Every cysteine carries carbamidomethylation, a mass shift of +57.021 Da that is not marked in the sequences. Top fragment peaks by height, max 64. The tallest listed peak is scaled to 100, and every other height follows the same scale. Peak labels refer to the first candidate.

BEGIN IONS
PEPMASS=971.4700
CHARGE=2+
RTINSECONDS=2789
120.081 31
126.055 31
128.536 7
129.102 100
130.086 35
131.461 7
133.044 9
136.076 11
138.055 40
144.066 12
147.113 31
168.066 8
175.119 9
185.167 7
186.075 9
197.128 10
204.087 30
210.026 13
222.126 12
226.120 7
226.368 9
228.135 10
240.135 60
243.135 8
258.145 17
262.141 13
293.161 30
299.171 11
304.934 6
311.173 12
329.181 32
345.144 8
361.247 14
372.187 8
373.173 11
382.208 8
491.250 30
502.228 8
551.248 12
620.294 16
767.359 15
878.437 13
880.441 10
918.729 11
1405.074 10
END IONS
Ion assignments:
147.113 y1 +K
262.141 y2 +D
491.250 y4 +TQ
620.294 y5 +E
767.359 y6 +F
880.441 y7 +I
258.145 b2 +EK
329.181 b3 +A
129.102 y1-H2O
130.086 y1-NH3
372.187 y3-H2O
373.173 y3-NH3
240.135 b2-H2O
311.173 b3-H2O
382.208 b4-H2O
243.135 internal LE
345.144 internal TQD
120.081 immonium F
Sequences that fit:
1. EKAAN[Deamidated]SLEAFIFETQDK (fairly confident, 85%)
2. EKAANSLEAFIFETQDK picked at isotope +1 (doubtful, 5%)
Either deamidation, or the instrument picked a heavier isotope.
Modified residues: deamidation on N5
Chemical formula: C86H132N20O31
Calculated mass: 1940.9367 Da
Bonds covered: 8 of 16
Protein match: Hypoxia up-regulated protein 1 (HYOU1, Q9Y4L1)
Location: 737-753
Stretches of unproven order: E1-K2, A4-F10, T14-Q15

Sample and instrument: The sample is from Homo sapiens. Recorded for this sample: material: ejaculated spermatozoa. Digestion enzyme: trypsin. The fragments were produced by HCD.